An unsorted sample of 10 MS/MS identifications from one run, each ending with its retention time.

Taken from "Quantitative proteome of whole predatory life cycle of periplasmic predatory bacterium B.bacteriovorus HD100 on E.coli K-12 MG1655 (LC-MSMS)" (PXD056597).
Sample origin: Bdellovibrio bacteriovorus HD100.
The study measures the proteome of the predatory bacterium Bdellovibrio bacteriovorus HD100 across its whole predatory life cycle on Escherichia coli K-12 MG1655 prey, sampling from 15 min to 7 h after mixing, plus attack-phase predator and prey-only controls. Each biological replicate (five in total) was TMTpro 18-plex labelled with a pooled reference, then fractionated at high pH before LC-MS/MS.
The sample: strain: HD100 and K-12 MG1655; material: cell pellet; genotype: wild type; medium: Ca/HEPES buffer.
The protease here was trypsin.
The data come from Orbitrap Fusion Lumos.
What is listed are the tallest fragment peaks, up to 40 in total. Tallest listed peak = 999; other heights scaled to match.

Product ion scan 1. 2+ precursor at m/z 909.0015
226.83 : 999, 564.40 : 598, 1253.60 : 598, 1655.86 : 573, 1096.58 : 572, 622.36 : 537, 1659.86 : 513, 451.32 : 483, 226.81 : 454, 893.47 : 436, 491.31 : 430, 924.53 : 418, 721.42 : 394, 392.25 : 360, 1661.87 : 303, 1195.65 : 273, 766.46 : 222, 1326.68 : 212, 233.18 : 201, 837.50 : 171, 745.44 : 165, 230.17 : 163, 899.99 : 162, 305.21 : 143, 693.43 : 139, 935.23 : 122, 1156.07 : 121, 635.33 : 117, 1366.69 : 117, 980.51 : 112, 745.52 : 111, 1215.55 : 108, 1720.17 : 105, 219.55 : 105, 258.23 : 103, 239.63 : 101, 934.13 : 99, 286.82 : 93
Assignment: (tmtpro)-SVMVGDSASDLK(tmtpro) (confidence 99%)
Ions assigned:
226.83 : 999 ?, 564.40 : 598 y_2, 1253.60 : 598 b_10, 1655.86 : 573 ?, 1096.58 : 572 y_8, 622.36 : 537 b_3, 1659.86 : 513 ?, 451.32 : 483 y_1, 226.81 : 454 ?, 893.47 : 436 b_6, 491.31 : 430 b_2, 924.53 : 418 y_6, 721.42 : 394 b_4, 392.25 : 360 b_1, 1661.87 : 303 ?, 1195.65 : 273 y_9, 766.46 : 222 y_4, 1326.68 : 212 y_10, 233.18 : 201 ?, 837.50 : 171 y_5, 745.44 : 165 ?, 230.17 : 163 ?, 899.99 : 162 p-H2O(2+), 305.21 : 143 cleaved tag, 693.43 : 139 a_4, 935.23 : 122 ?, 1156.07 : 121 ?, 635.33 : 117 ?, 1366.69 : 117 b_11, 980.51 : 112 b_7, 745.52 : 111 ?, 1215.55 : 108 ?, 1720.17 : 105 ?, 219.55 : 105 ?, 258.23 : 103 ?, 239.63 : 101 ?, 934.13 : 99 ?, 286.82 : 93 ?
Eluted at 60.9 min

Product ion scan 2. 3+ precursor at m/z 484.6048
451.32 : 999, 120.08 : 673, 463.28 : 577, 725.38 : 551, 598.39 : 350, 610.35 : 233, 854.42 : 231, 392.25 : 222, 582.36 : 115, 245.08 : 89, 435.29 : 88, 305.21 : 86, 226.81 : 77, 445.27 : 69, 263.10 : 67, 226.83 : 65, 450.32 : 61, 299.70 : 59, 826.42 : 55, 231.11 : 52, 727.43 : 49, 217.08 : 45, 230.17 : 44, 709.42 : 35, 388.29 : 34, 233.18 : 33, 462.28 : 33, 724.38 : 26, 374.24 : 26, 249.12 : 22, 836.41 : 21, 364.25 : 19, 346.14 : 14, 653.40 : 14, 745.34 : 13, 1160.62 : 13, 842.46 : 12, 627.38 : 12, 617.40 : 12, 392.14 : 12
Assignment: (tmtpro)-SAFDEFK(tmtpro) (confidence 99%)
Ions assigned:
451.32 : 999 y_1, 120.08 : 673 imm(F), 463.28 : 577 b_2, 725.38 : 551 b_4, 598.39 : 350 y_2, 610.35 : 233 b_3, 854.42 : 231 b_5, 392.25 : 222 b_1, 582.36 : 115 a_3, 245.08 : 89 int(DE), 435.29 : 88 a_2, 305.21 : 86 cleaved tag, 226.81 : 77 ?, 445.27 : 69 b_2-H2O, 263.10 : 67 int(FD), 226.83 : 65 ?, 450.32 : 61 ?, 299.70 : 59 y_2(2+), 826.42 : 55 a_5, 231.11 : 52 ?, 727.43 : 49 y_3, 217.08 : 45 int(DE-CO), 230.17 : 44 ?, 709.42 : 35 y_3-H2O, 388.29 : 34 ?, 233.18 : 33 ?, 462.28 : 33 ?, 724.38 : 26 ?, 374.24 : 26 ?, 249.12 : 22 ?, 836.41 : 21 b_5-H2O, 364.25 : 19 a_1, 346.14 : 14 ?, 653.40 : 14 ?, 745.34 : 13 ?, 1160.62 : 13 ?, 842.46 : 12 y_4, 627.38 : 12 ?, 617.40 : 12 ?, 392.14 : 12 int(FDE)
Eluted at 66.7 min

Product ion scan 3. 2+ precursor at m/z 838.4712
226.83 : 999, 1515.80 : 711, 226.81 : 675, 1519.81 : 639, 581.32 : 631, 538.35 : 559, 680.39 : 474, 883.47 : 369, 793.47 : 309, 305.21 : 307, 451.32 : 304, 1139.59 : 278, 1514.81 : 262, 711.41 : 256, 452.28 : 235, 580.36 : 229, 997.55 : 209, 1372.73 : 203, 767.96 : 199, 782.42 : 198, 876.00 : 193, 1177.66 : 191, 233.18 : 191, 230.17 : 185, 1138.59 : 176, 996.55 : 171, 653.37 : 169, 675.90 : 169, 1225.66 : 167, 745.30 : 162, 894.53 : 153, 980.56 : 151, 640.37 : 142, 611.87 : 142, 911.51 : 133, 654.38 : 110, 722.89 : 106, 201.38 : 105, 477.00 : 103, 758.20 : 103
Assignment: (tmtpro)-FEVLTEDSK(tmtpro) (confidence 99%)
Ions assigned:
226.83 : 999 ?, 1515.80 : 711 ?, 226.81 : 675 ?, 1519.81 : 639 ?, 581.32 : 631 b_2, 538.35 : 559 y_2, 680.39 : 474 b_3, 883.47 : 369 y_5, 793.47 : 309 b_4, 305.21 : 307 cleaved tag, 451.32 : 304 y_1, 1139.59 : 278 ?, 1514.81 : 262 ?, 711.41 : 256 ?, 452.28 : 235 b_1, 580.36 : 229 ?, 997.55 : 209 y_6 iso1, 1372.73 : 203 ?, 767.96 : 199 ?, 782.42 : 198 y_4, 876.00 : 193 ?, 1177.66 : 191 ?, 233.18 : 191 ?, 230.17 : 185 ?, 1138.59 : 176 b_7, 996.55 : 171 y_6, 653.37 : 169 y_3, 675.90 : 169 ?, 1225.66 : 167 ?, 745.30 : 162 ?, 894.53 : 153 b_5, 980.56 : 151 ?, 640.37 : 142 ?, 611.87 : 142 ?, 911.51 : 133 ?, 654.38 : 110 ?, 722.89 : 106 ?, 201.38 : 105 ?, 477.00 : 103 ?, 758.20 : 103 ?
Eluted at 71.3 min

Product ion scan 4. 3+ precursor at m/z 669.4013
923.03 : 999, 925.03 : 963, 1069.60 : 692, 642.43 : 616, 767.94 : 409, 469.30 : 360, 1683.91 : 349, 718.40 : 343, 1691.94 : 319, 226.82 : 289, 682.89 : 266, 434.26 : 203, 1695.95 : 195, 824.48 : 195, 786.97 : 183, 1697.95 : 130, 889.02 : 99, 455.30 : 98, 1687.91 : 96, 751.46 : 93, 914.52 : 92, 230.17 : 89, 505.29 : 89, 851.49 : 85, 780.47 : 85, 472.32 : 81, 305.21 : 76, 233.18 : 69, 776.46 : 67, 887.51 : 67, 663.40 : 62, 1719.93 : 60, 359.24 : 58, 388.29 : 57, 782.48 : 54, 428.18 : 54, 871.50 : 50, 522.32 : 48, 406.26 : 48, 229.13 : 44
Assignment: (tmtpro)-EAK(tmtpro)PTNDAVLIAR (confidence 99%)
Ions assigned:
923.03 : 999 ?, 925.03 : 963 ?, 1069.60 : 692 y_10, 642.43 : 616 y_6, 767.94 : 409 b_9(2+), 469.30 : 360 b_3(2+), 1683.91 : 349 ?, 718.40 : 343 b_8(2+), 1691.94 : 319 ?, 226.82 : 289 ?, 682.89 : 266 b_7(2+), 434.26 : 203 b_1, 1695.95 : 195 ?, 824.48 : 195 b_10(2+), 786.97 : 183 y_12(2+), 1697.95 : 130 ?, 889.02 : 99 ?, 455.30 : 98 ?, 1687.91 : 96 ?, 751.46 : 93 y_11(2+), 914.52 : 92 ?, 230.17 : 89 ?, 505.29 : 89 b_2, 851.49 : 85 ?, 780.47 : 85 ?, 472.32 : 81 y_4, 305.21 : 76 cleaved tag, 233.18 : 69 ?, 776.46 : 67 ?, 887.51 : 67 ?, 663.40 : 62 p-H2O(3+), 1719.93 : 60 ?, 359.24 : 58 y_3, 388.29 : 57 ?, 782.48 : 54 ?, 428.18 : 54 int(PTND), 871.50 : 50 y_8, 522.32 : 48 ?, 406.26 : 48 a_1, 229.13 : 44 y_2-NH3
Eluted at 54.1 min

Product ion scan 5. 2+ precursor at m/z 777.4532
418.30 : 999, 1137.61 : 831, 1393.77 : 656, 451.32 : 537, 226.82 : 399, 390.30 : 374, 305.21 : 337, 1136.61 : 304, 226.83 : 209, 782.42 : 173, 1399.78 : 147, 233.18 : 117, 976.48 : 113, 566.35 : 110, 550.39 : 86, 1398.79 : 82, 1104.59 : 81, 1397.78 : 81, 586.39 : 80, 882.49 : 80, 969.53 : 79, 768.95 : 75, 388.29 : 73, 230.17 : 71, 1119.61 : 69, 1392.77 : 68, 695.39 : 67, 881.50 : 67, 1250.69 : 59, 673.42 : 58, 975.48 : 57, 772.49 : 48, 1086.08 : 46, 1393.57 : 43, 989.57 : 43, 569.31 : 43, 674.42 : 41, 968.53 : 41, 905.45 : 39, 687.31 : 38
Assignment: (tmtpro)-LPASVSEDK(tmtpro) (confidence 99%)
Ions assigned:
418.30 : 999 b_1, 1137.61 : 831 ?, 1393.77 : 656 ?, 451.32 : 537 y_1, 226.82 : 399 ?, 390.30 : 374 a_1, 305.21 : 337 cleaved tag, 1136.61 : 304 y_8, 226.83 : 209 ?, 782.42 : 173 y_4, 1399.78 : 147 ?, 233.18 : 117 ?, 976.48 : 113 ?, 566.35 : 110 y_2, 550.39 : 86 ?, 1398.79 : 82 ?, 1104.59 : 81 ?, 1397.78 : 81 ?, 586.39 : 80 b_3, 882.49 : 80 ?, 969.53 : 79 ?, 768.95 : 75 ?, 388.29 : 73 ?, 230.17 : 71 ?, 1119.61 : 69 ?, 1392.77 : 68 ?, 695.39 : 67 y_3, 881.50 : 67 y_5, 1250.69 : 59 ?, 673.42 : 58 b_4, 975.48 : 57 ?, 772.49 : 48 b_5, 1086.08 : 46 ?, 1393.57 : 43 ?, 989.57 : 43 ?, 569.31 : 43 ?, 674.42 : 41 ?, 968.53 : 41 ?, 905.45 : 39 ?, 687.31 : 38 ?
Eluted at 57.0 min

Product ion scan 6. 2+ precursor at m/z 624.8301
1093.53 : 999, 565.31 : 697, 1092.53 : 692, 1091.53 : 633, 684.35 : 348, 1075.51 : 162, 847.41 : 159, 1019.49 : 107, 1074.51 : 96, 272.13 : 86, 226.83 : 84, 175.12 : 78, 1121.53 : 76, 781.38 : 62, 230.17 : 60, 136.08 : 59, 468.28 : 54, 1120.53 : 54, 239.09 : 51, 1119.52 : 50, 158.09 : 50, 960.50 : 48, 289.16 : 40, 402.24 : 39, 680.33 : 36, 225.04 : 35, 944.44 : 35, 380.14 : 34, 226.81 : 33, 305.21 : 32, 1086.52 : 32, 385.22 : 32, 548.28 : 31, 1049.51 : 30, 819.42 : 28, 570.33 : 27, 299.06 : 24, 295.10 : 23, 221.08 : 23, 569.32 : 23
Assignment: (tmtpro)-YTDYLGGR (confidence 99%)
Ions assigned:
1093.53 : 999 ?, 565.31 : 697 y_5, 1092.53 : 692 ?, 1091.53 : 633 ?, 684.35 : 348 b_3, 1075.51 : 162 ?, 847.41 : 159 b_4, 1019.49 : 107 ?, 1074.51 : 96 ?, 272.13 : 86 y_3-NH3, 226.83 : 84 ?, 175.12 : 78 y_1, 1121.53 : 76 ?, 781.38 : 62 y_7, 230.17 : 60 ?, 136.08 : 59 imm(Y), 468.28 : 54 b_1, 1120.53 : 54 ?, 239.09 : 51 ?, 1119.52 : 50 ?, 158.09 : 50 y_1-NH3, 960.50 : 48 b_5, 289.16 : 40 y_3, 402.24 : 39 y_4, 680.33 : 36 ?, 225.04 : 35 ?, 944.44 : 35 ?, 380.14 : 34 int(TDY), 226.81 : 33 ?, 305.21 : 32 cleaved tag, 1086.52 : 32 ?, 385.22 : 32 y_4-NH3, 548.28 : 31 y_5-NH3, 1049.51 : 30 ?, 819.42 : 28 a_4, 570.33 : 27 ?, 299.06 : 24 ?, 295.10 : 23 ?, 221.08 : 23 ?, 569.32 : 23 b_2
Eluted at 54.5 min

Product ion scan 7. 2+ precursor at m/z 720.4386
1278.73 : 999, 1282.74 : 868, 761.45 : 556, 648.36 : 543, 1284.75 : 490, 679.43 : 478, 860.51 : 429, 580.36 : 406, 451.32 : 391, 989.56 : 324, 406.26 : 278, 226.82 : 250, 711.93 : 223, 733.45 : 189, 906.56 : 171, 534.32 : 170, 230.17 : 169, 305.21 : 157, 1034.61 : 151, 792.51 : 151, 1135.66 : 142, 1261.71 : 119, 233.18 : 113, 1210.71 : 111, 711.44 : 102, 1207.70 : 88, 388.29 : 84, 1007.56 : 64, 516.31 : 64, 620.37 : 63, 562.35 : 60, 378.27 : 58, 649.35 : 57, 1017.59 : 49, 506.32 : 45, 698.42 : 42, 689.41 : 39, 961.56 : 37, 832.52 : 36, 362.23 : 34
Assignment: (tmtpro)-TQNIVEK(tmtpro) (confidence 99%)
Ions assigned:
1278.73 : 999 ?, 1282.74 : 868 ?, 761.45 : 556 b_4, 648.36 : 543 b_3, 1284.75 : 490 ?, 679.43 : 478 y_3, 860.51 : 429 b_5, 580.36 : 406 y_2, 451.32 : 391 y_1, 989.56 : 324 b_6, 406.26 : 278 b_1, 226.82 : 250 ?, 711.93 : 223 p-NH3(2+), 733.45 : 189 a_4, 906.56 : 171 y_5, 534.32 : 170 b_2, 230.17 : 169 ?, 305.21 : 157 cleaved tag, 1034.61 : 151 y_6, 792.51 : 151 y_4, 1135.66 : 142 ?, 1261.71 : 119 ?, 233.18 : 113 ?, 1210.71 : 111 ?, 711.44 : 102 p-H2O(2+), 1207.70 : 88 ?, 388.29 : 84 ?, 1007.56 : 64 ?, 516.31 : 64 b_2-H2O, 620.37 : 63 a_3, 562.35 : 60 y_2-H2O, 378.27 : 58 a_1, 649.35 : 57 ?, 1017.59 : 49 y_6-NH3, 506.32 : 45 a_2, 698.42 : 42 ?, 689.41 : 39 ?, 961.56 : 37 a_6, 832.52 : 36 a_5, 362.23 : 34 ?
Eluted at 48.7 min

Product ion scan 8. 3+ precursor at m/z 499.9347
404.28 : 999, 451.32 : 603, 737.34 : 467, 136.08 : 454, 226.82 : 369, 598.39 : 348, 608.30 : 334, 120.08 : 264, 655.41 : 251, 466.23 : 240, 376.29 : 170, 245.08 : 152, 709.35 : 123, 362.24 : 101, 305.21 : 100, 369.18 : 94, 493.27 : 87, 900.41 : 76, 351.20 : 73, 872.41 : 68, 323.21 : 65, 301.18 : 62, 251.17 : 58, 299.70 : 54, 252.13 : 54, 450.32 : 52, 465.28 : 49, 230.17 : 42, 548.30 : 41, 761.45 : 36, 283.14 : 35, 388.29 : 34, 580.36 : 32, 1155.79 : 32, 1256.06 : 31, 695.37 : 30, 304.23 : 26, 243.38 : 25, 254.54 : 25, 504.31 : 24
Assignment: (tmtpro)-GMDEYFK(tmtpro) (confidence 99%)
Ions assigned:
404.28 : 999 ?, 451.32 : 603 y_1, 737.34 : 467 b_4, 136.08 : 454 imm(Y), 226.82 : 369 ?, 598.39 : 348 y_2, 608.30 : 334 b_3, 120.08 : 264 imm(F), 655.41 : 251 ?, 466.23 : 240 ?, 376.29 : 170 ?, 245.08 : 152 int(DE), 709.35 : 123 a_4, 362.24 : 101 b_1, 305.21 : 100 cleaved tag, 369.18 : 94 ?, 493.27 : 87 b_2, 900.41 : 76 b_5, 351.20 : 73 ?, 872.41 : 68 a_5, 323.21 : 65 ?, 301.18 : 62 ?, 251.17 : 58 ?, 299.70 : 54 y_2(2+), 252.13 : 54 ?, 450.32 : 52 ?, 465.28 : 49 a_2, 230.17 : 42 ?, 548.30 : 41 ?, 761.45 : 36 y_3, 283.14 : 35 ?, 388.29 : 34 ?, 580.36 : 32 ?, 1155.79 : 32 ?, 1256.06 : 31 ?, 695.37 : 30 ?, 304.23 : 26 ?, 243.38 : 25 ?, 254.54 : 25 ?, 504.31 : 24 ?
Eluted at 65.9 min

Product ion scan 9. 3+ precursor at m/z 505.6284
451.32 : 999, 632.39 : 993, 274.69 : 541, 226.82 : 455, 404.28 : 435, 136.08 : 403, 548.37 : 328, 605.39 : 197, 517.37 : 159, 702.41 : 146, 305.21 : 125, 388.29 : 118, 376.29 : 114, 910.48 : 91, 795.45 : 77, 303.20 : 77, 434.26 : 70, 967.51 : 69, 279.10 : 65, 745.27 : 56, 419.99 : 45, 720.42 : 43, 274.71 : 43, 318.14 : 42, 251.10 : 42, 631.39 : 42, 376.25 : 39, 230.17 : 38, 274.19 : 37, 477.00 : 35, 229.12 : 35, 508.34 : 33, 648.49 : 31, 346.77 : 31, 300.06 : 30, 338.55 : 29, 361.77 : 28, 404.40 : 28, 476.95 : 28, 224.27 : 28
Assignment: (tmtpro)-VLDYDGPK(tmtpro) (confidence 99%)
Ions assigned:
451.32 : 999 y_1, 632.39 : 993 b_3, 274.69 : 541 y_2(2+), 226.82 : 455 ?, 404.28 : 435 b_1, 136.08 : 403 imm(Y), 548.37 : 328 y_2, 605.39 : 197 y_3, 517.37 : 159 b_2, 702.41 : 146 y_4-H2O, 305.21 : 125 cleaved tag, 388.29 : 118 ?, 376.29 : 114 a_1, 910.48 : 91 b_5, 795.45 : 77 b_4, 303.20 : 77 y_3(2+), 434.26 : 70 ?, 967.51 : 69 b_6, 279.10 : 65 int(DY), 745.27 : 56 ?, 419.99 : 45 ?, 720.42 : 43 y_4, 274.71 : 43 ?, 318.14 : 42 ?, 251.10 : 42 int(DY-CO), 631.39 : 42 ?, 376.25 : 39 ?, 230.17 : 38 ?, 274.19 : 37 ?, 477.00 : 35 ?, 229.12 : 35 int(LD), 508.34 : 33 ?, 648.49 : 31 ?, 346.77 : 31 ?, 300.06 : 30 ?, 338.55 : 29 ?, 361.77 : 28 ?, 404.40 : 28 ?, 476.95 : 28 ?, 224.27 : 28 ?
Eluted at 63.6 min

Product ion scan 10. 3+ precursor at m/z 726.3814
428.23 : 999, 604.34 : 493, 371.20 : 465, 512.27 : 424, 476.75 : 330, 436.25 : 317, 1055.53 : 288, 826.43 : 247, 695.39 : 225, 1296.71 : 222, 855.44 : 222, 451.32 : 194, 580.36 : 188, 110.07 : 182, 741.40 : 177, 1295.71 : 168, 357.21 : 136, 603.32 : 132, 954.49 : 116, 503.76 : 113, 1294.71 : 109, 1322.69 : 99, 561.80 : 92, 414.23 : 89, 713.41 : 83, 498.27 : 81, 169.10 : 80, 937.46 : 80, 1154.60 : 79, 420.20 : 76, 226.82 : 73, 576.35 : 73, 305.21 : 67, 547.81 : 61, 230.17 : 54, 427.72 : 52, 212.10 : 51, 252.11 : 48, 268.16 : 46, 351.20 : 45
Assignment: (tmtpro)-MPAHNPAVTQMDEK(tmtpro) (confidence 99%)
Ions assigned:
428.23 : 999 b_5(2+), 604.34 : 493 b_3, 371.20 : 465 b_4(2+), 512.27 : 424 b_7(2+), 476.75 : 330 b_6(2+), 436.25 : 317 b_1, 1055.53 : 288 y_6, 826.43 : 247 y_4, 695.39 : 225 y_3, 1296.71 : 222 ?, 855.44 : 222 b_5, 451.32 : 194 y_1, 580.36 : 188 y_2, 110.07 : 182 imm(H), 741.40 : 177 b_4, 1295.71 : 168 ?, 357.21 : 136 ?, 603.32 : 132 b_9-H2O(2+), 954.49 : 116 y_5, 503.76 : 113 b_7-NH3(2+), 1294.71 : 109 ?, 1322.69 : 99 y_9, 561.80 : 92 b_8(2+), 414.23 : 89 ?, 713.41 : 83 a_4, 498.27 : 81 ?, 169.10 : 80 int(PA), 937.46 : 80 y_5-NH3, 1154.60 : 79 y_7, 420.20 : 76 int(PAHN), 226.82 : 73 ?, 576.35 : 73 a_3, 305.21 : 67 cleaved tag, 547.81 : 61 ?, 230.17 : 54 ?, 427.72 : 52 ?, 212.10 : 51 int(NP), 252.11 : 48 int(HN), 268.16 : 46 int(PAV), 351.20 : 45 ?
Eluted at 51.6 min